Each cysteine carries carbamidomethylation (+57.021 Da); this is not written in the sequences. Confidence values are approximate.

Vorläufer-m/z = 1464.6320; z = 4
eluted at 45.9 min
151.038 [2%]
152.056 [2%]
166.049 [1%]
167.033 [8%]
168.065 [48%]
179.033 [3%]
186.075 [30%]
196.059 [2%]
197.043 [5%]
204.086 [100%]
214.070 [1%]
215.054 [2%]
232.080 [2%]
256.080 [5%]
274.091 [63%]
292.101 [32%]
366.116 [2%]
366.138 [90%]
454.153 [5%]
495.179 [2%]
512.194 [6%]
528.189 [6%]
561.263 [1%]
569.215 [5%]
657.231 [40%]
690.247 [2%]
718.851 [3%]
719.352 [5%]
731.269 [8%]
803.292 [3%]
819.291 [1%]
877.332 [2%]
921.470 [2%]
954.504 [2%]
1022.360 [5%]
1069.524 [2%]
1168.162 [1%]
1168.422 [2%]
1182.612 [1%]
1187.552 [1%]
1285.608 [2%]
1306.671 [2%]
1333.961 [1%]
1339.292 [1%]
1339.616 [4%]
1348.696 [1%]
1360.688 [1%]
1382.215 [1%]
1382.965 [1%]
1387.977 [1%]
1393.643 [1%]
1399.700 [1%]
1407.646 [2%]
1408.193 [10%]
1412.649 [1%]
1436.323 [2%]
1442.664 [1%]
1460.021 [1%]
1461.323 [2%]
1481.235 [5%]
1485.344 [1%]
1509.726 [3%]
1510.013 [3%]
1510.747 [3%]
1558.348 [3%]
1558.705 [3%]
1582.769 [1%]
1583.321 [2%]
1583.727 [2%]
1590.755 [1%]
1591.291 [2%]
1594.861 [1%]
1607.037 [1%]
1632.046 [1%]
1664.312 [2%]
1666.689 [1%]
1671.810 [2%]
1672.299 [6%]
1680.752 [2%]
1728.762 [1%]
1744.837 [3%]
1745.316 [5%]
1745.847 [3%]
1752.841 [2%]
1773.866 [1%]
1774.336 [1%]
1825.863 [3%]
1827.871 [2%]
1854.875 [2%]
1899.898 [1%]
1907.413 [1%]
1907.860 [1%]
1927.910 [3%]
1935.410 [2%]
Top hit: AFEN[Glycan:HexNAc6Hex8Fuc1NeuAc2]VTDLQWLILDHNLLENSK
P(correct): 90%
Modifications: an N-glycan of composition HexNAc6Hex8Fuc1NeuAc2 on N4; Chemical formula: C242H384N38O127; Monoisotopic mass: 5854.4758 Da; Mass error: +3.9 ppm; Intensity explained: 74%; Cleavages seen: 5 of 21; Precursor neutral mass: 5854.499 Da; Order not fixed by the main ion series: A1-V5, T6-Q9, W10-I12, H15-K22
Ion assignments:
954.50: y8
1069.52: y9
1182.61: y10
1594.86: y13
561.26: b5
1187.55: b10-NH3
168.07: ox HexNAc-2H2O
186.08: ox HexNAc-H2O
204.09: ox HexNAc
274.09: ox NeuAc-H2O
292.10: ox NeuAc
366.14: ox HexHexNAc
512.19: ox HexHexNAcFuc
528.19: ox Hex2HexNAc
657.23: ox HexHexNAcNeuAc
1306.67: Y0++
1408.19: Y1++
1481.24: Y1+Fuc++
1509.73: Y2++
1582.77: Y2+Fuc++
1590.76: Y3++
1671.81: Y4++
1752.84: Y5++
1672.30: Y4++ iso1

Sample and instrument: Cleavage enzyme: trypsin. Precursor fragmentation: HCD.